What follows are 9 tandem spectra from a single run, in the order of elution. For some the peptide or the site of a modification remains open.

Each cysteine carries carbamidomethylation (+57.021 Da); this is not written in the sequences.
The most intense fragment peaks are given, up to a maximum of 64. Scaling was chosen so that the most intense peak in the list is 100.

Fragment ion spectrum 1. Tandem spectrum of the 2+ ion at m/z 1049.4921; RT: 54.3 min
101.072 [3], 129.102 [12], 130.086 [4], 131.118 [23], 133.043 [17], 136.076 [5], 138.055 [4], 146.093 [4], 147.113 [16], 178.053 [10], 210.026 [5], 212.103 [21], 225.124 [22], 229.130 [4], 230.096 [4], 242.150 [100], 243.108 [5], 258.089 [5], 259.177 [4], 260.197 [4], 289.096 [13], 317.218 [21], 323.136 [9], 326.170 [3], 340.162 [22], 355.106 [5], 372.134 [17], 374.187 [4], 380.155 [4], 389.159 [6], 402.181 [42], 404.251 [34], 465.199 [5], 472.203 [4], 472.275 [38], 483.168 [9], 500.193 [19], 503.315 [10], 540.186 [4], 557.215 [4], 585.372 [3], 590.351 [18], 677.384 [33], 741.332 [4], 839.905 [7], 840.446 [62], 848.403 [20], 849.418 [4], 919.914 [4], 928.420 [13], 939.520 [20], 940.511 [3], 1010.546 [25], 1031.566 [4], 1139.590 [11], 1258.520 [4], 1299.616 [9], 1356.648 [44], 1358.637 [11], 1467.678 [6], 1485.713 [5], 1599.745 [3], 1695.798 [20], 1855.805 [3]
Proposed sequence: IQCPNQGCEAVYSSVSGLK isolated at M+1
Match confidence: highly likely, 90%
Calculated mass: 2095.9667 Da
Matched intensity: 79%
Measured neutral mass: 2096.970 Da (M+1 peak)
Assigned peaks:
  242.150 b2
  840.446 y8
  1356.648 y13
  402.181 b3
  404.251 y4
  677.384 y7
  1010.546 y10
  340.162 internal-PNQ
  225.124 b2-NH3
  317.218 y3
  212.103 internal-PN
  848.403 y16++
  1695.798 y16
  939.520 y9
  500.193 internal-QCPN
  590.351 y6
  372.134 internal-CPN
  133.043 Imm-C(cam)
  147.113 y1
  928.420 y17++
  289.096 internal-QC
  129.102 y1-H2O
  1139.590 y11
  503.315 y5
  1299.616 y12
  1467.678 y14-NH3
  243.108 internal-NQ
  258.089 internal-CP
  136.076 Imm-Y
  919.914 y17-NH3++
  230.096 internal-CP-CO
  130.086 y1-NH3
  557.215 internal-PNQGC
  741.332 b6
  374.187 a3
  260.197 y2
  101.072 Imm-Q

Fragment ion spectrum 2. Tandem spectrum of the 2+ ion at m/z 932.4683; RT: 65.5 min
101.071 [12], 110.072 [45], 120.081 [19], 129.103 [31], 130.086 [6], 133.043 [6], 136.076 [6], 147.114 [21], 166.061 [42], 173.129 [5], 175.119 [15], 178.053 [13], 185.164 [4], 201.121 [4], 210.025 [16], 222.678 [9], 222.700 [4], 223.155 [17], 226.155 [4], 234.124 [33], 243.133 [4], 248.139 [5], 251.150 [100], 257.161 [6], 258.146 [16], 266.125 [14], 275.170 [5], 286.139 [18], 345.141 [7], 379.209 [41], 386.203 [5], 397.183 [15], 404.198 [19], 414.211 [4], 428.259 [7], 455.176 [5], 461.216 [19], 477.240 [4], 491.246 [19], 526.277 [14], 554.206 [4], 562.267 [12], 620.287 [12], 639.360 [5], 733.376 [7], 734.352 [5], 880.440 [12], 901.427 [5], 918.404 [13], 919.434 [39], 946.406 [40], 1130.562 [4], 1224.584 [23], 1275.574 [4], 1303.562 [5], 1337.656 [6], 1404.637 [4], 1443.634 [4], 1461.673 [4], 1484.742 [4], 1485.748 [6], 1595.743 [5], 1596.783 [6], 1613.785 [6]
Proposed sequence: IHQFLSEQFLESEQK isolated at M+1
Match confidence: highly likely, 90%
Calculated mass: 1861.9210 Da
Matched intensity: 54%
Measured neutral mass: 1862.922 Da (M+1 peak)
Assigned peaks:
  251.150 b2
  110.072 Imm-H
  379.209 b3
  129.103 y1-H2O
  1224.584 y10
  147.114 y1
  120.081 Imm-F
  491.246 y4
  223.155 a2
  258.146 y2-NH3
  526.277 b4
  266.125 internal-HQ
  880.440 y7
  620.287 y5
  101.071 Imm-Q
  345.141 internal-SEQ
  733.376 y6
  130.086 y1-NH3
  1337.656 y11
  257.161 y2-H2O
  386.203 y3-H2O
  173.129 internal-LS-CO
  275.170 y2
  1595.743 y13-NH3
  639.360 b5
  734.352 y12-NH3++
  243.133 internal-LE
  1130.562 b9
  201.121 internal-LS

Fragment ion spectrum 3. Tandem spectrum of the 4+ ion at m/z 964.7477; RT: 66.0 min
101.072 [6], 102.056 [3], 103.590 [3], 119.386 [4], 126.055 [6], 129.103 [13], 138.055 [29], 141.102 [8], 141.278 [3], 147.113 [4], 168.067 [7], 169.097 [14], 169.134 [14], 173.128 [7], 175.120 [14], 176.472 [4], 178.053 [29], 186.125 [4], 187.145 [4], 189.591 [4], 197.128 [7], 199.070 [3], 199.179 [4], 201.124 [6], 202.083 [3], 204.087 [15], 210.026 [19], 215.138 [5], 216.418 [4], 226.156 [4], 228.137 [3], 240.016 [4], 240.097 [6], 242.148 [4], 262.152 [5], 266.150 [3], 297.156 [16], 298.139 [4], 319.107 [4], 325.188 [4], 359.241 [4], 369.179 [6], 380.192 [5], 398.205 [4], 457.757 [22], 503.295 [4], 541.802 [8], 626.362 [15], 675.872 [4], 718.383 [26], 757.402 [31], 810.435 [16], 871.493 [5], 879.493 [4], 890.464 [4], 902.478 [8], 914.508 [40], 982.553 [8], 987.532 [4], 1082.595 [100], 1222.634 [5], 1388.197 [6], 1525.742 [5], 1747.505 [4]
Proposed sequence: RVEIQMPKPAEAPTAPSPAQTLENSEPAPVSQLQSR isolated at M+1
Match confidence: about even, 40%
Competing matches: RVEIQMPKPAEAPTAPSPAQ[+0.9840]TLENSEPAPVSQLQSR - about even, 40%; RVEIQMPKPAEAPTAPSPAQTLEN[+0.9840]SEPAPVSQLQSR - less likely, 5%
Measured neutral mass: 3854.962 Da (M+1 peak)
Assigned peaks under the best match:
  1082.595 y10
  914.508 y8
  757.402 b6
  718.383 y6
  457.757 y8++
  810.435 b15++
  297.156 internal-PAQ
  626.362 b5
  169.097 internal-PA
  175.120 y1
  169.134 internal-PV-CO
  902.478 b17++
  541.802 y10++
  141.102 internal-PA-CO
  982.553 b8
  197.128 internal-PV
  101.072 Imm-Q
  369.179 internal-PAEA
  262.152 y2
  215.138 internal-TL
  298.139 internal-PAE
  398.205 internal-PAQT
  675.872 b12++
  226.156 internal-PK
  187.145 internal-TL-CO
  503.295 y4
  266.150 internal-PAP
  202.083 internal-NS
  102.056 Imm-E

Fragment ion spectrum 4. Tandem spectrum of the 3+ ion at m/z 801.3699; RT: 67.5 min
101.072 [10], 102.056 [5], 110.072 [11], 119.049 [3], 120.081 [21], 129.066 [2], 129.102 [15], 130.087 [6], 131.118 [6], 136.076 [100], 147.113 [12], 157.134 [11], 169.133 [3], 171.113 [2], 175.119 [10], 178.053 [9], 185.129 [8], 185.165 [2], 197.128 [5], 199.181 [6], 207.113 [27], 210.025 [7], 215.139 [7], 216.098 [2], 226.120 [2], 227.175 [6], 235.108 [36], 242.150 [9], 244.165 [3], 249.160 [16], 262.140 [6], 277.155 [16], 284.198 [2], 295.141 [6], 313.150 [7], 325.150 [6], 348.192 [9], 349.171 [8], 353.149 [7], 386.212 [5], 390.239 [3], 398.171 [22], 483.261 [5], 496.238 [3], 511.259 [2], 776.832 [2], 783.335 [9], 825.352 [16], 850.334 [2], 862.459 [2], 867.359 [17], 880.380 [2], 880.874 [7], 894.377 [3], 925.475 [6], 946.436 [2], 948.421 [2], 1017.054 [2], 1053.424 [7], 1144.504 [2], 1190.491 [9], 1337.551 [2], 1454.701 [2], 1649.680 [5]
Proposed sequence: YAYLLQPSQFHGEPCNFSDK isolated at M+1
Match confidence: highly likely, 90%
Calculated mass: 2400.0845 Da
Matched intensity: 78%
Measured neutral mass: 2401.088 Da (M+1 peak)
Assigned peaks:
  136.076 Imm-Y
  235.108 b2
  207.113 a2
  398.171 b3
  120.081 Imm-F
  867.359 y7
  249.160 internal-YL-CO
  825.352 y14++
  277.155 internal-YL
  129.102 y1-H2O
  147.113 y1
  110.072 Imm-H
  101.072 Imm-Q
  1190.491 y10
  348.192 internal-AYL
  242.150 internal-LQ
  349.171 y3
  313.150 internal-QPS
  1053.424 y9
  880.874 y15-NH3++
  130.087 y1-NH3
  295.141 internal-QPS-H2O
  262.140 y2
  227.175 internal-LL
  199.181 internal-LL-CO
  102.056 Imm-E
  483.261 a4
  1649.680 y14
  390.239 internal-YLL
  496.238 y4
  226.120 internal-QP
  880.380 y15-H2O++
  511.259 b4
  850.334 y7-NH3
  216.098 internal-SQ
  776.832 y13++
  1337.551 y11

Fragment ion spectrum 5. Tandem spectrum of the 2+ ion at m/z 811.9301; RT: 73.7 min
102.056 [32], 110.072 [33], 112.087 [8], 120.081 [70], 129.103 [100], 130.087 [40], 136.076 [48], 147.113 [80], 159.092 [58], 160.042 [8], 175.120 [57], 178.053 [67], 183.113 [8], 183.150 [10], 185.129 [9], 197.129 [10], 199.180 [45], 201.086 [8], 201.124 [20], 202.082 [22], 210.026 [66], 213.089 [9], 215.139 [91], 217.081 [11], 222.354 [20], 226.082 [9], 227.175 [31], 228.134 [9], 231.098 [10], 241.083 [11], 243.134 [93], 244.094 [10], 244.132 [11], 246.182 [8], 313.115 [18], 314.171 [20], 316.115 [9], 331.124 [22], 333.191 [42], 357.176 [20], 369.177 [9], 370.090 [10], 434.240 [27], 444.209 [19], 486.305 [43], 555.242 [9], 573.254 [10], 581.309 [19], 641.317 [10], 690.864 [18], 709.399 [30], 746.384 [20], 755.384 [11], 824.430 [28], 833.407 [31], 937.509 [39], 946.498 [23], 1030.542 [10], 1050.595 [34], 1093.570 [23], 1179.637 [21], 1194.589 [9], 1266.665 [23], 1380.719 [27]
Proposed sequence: IENSELLDKFTWK
Match confidence: highly likely, 90%
Calculated mass: 1621.8352 Da
Error: +6.5 ppm
Matched intensity: 64%
Measured neutral mass: 1621.846 Da
Assigned peaks:
  129.103 y1-H2O
  243.134 b2
  215.139 a2
  147.113 y1
  120.081 Imm-F
  159.092 Imm-W
  199.180 internal-LL-CO
  333.191 y2
  130.087 y1-NH3
  937.509 y7
  1050.595 y8
  102.056 Imm-E
  227.175 internal-LL
  709.399 y5
  824.430 y6
  434.240 y3
  1380.719 y11
  1266.665 y10
  202.082 internal-NS
  331.124 internal-ENS
  1179.637 y9
  357.176 b3
  746.384 y12-H2O++
  444.209 b4
  581.309 y4
  690.864 y11++
  313.115 internal-ENS-H2O
  755.384 y12++
  217.081 internal-SE
  573.254 b5
  244.094 internal-EN
  555.242 b5-H2O
  226.082 internal-EN-H2O

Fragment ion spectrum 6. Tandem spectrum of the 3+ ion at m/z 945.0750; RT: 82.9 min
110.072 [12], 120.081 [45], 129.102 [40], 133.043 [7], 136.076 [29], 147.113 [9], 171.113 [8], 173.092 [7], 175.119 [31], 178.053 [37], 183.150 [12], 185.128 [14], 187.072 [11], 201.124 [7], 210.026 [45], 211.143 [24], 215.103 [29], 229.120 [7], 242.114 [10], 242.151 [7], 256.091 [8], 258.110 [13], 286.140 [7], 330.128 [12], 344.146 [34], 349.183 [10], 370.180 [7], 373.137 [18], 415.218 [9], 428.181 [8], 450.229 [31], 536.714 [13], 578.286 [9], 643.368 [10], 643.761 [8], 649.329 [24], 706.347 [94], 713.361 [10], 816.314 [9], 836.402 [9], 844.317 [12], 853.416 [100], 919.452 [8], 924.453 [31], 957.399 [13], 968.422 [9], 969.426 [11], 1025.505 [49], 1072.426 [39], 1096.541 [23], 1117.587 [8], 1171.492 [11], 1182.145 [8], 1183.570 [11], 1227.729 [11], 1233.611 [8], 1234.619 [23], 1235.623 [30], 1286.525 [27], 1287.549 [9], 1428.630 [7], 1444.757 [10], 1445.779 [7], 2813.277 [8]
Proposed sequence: [+42.0106]-CLLCMCALDVDAADSATAFGAQTSSR
Match confidence: highly likely, 90%
Calculated mass: 2832.2187 Da
Error: -5.5 ppm
Matched intensity: 43%
Measured neutral mass: 2832.203 Da
Assigned peaks:
  853.416 y8
  706.347 y7
  1025.505 y10
  120.081 Imm-F
  450.229 y4
  924.453 y9
  175.119 y1
  649.329 y6
  1096.541 y11
  373.137 internal-DAAD
  258.110 internal-DAA
  330.128 internal-DVD
  1183.570 y12
  349.183 y3
  578.286 y5
  133.043 Imm-C(cam)
  286.140 internal-VDA

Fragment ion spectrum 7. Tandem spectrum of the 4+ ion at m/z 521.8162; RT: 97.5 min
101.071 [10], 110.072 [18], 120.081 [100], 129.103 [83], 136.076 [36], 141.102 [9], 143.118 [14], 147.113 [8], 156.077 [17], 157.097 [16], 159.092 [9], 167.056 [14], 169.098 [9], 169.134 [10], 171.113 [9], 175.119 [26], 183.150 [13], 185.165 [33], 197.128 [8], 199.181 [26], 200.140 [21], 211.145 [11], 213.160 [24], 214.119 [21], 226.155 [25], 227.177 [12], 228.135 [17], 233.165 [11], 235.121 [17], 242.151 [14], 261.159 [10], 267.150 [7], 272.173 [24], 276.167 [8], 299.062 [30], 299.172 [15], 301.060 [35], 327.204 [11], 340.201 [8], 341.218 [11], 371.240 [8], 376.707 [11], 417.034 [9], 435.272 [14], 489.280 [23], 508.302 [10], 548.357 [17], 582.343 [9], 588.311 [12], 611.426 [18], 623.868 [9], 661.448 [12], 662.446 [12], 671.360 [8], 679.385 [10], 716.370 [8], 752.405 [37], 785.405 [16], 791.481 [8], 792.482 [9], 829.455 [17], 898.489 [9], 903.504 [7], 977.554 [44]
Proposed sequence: GVVNLLLQGLVPKPHLETR isolated at M+1
Match confidence: highly likely, 90%
Calculated mass: 2082.2313 Da
Matched intensity: 29%
Measured neutral mass: 2083.236 Da (M+1 peak)
Assigned peaks:
  129.103 a2
  977.554 y8
  752.405 y6
  175.119 y1
  489.280 y8++
  110.072 Imm-H
  157.097 b2
  299.172 internal-LQG
  376.707 y6++
  327.204 internal-VNL
  341.218 internal-NLL
  679.385 y12-NH3++
  101.071 Imm-Q
  623.868 y11++
  276.167 y2

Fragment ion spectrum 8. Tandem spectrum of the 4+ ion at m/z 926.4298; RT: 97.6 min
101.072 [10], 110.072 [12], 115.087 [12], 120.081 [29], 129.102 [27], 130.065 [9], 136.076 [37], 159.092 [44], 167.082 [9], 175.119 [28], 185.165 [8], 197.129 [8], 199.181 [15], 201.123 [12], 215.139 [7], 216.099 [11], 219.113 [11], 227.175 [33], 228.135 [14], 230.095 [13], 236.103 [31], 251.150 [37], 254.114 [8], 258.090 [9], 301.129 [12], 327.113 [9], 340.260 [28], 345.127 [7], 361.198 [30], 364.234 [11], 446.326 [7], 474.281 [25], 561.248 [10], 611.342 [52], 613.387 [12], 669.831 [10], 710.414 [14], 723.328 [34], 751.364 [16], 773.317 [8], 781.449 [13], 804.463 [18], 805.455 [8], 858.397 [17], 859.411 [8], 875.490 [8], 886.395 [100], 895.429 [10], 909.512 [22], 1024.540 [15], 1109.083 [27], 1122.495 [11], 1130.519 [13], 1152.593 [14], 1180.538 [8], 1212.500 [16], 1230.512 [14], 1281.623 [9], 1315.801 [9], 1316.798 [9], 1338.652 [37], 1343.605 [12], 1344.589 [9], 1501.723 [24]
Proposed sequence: LHLDEDYPCSLVGNWNTWYGEQDQAVHLWR isolated at M+1
Match confidence: highly likely, 90%
Calculated mass: 3700.6794 Da
Matched intensity: 63%
Measured neutral mass: 3701.690 Da (M+1 peak)
Assigned peaks:
  886.395 b7
  611.342 y4
  159.092 Imm-W
  251.150 b2
  136.076 Imm-Y
  1338.652 y11
  723.328 b6
  361.198 y2
  175.119 y1
  474.281 y3
  1501.723 y12
  909.512 y7
  858.397 a7
  1212.500 b10-H2O
  751.364 y12++
  1024.540 y8
  1152.593 y9
  710.414 y5
  1230.512 b10
  1130.519 y18++
  781.449 y6
  230.095 internal-PC-CO
  1343.605 b11
  201.123 internal-SL
  301.129 internal-NW
  110.072 Imm-H
  216.099 internal-NT
  364.234 b3
  101.072 Imm-Q
  669.831 y11++
  258.090 internal-PC
  1281.623 y10

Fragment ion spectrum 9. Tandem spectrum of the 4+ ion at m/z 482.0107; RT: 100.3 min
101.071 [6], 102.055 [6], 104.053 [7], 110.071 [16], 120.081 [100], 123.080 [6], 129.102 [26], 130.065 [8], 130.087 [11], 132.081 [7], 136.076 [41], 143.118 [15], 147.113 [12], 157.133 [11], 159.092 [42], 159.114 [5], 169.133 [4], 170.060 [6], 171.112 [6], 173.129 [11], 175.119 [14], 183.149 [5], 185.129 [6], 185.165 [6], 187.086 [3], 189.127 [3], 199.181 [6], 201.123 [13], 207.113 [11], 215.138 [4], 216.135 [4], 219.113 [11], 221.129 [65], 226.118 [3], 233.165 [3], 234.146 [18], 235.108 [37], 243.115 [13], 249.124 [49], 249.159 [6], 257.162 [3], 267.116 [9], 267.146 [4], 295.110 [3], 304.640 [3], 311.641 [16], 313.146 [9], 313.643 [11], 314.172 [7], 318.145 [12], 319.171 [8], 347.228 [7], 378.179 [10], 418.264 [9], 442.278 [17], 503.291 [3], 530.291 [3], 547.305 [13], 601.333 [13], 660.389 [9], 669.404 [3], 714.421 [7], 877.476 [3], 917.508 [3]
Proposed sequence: KGAVSSALYMAWLEALSK
Match confidence: almost certain, 99%
Calculated mass: 1924.0128 Da
Error: +0.5 ppm
Matched intensity: 44%
Measured neutral mass: 1924.014 Da
Assigned peaks:
  120.081 b3-H2O++
  159.092 Imm-W
  136.076 Imm-Y
  129.102 y1-H2O
  234.146 y2
  547.305 y5
  201.123 y4-NH3++
  601.333 b7
  147.113 y1
  130.087 y1-NH3
  418.264 y4
  660.389 y6
  104.053 Imm-M
  347.228 y3
  714.421 b8
  314.172 internal-LEA
  102.055 Imm-E
  216.135 y2-H2O
  530.291 b6
  877.476 b9
  257.162 b3
  917.508 y8

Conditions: The sample was sourced from Homo sapiens. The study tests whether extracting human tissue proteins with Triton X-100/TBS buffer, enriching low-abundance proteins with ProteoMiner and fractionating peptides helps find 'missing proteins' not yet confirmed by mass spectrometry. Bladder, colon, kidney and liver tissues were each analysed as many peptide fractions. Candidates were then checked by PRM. Digestion enzyme: trypsin. Precursor fragmentation: HCD.